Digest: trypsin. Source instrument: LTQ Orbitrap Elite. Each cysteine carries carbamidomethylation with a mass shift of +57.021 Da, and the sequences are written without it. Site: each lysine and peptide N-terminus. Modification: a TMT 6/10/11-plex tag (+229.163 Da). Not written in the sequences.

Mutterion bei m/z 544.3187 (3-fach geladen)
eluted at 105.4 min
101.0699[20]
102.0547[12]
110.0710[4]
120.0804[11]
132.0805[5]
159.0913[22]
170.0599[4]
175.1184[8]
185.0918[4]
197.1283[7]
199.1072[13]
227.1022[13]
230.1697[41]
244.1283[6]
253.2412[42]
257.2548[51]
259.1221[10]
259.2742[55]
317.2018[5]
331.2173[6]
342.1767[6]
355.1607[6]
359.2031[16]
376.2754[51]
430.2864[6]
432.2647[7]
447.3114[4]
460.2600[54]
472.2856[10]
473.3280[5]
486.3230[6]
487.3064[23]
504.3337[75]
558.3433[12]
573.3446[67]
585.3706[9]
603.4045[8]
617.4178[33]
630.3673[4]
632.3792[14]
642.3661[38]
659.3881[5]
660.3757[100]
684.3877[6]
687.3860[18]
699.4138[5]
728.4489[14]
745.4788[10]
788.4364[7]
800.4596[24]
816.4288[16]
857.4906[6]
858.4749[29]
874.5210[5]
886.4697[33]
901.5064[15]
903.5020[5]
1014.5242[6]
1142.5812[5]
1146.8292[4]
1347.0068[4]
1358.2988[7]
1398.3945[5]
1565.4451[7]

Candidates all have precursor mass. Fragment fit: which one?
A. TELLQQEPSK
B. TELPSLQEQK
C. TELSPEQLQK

(C)

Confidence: near certain
Ion assignments: Q immonium at 101.0699, E immonium at 102.0547, int SP at 185.0918, int PE-CO at 199.1072, int PE at 227.1022, intact tag at 230.1697, b1 at 331.2173, int PEQ at 355.1607, y1 at 376.2754, a2 at 432.2647, b2 at 460.2600, y2-H2O at 486.3230, y2-NH3 at 487.3064, y2 at 504.3337, b3 at 573.3446, y3 at 617.4178, a4 at 632.3792, b4-H2O at 642.3661, b4 at 660.3757, y4-NH3 at 728.4489, y4 at 745.4788, y5-NH3 at 857.4906, a6 at 858.4749, y5 at 874.5210, b6 at 886.4697, b7 at 1014.5242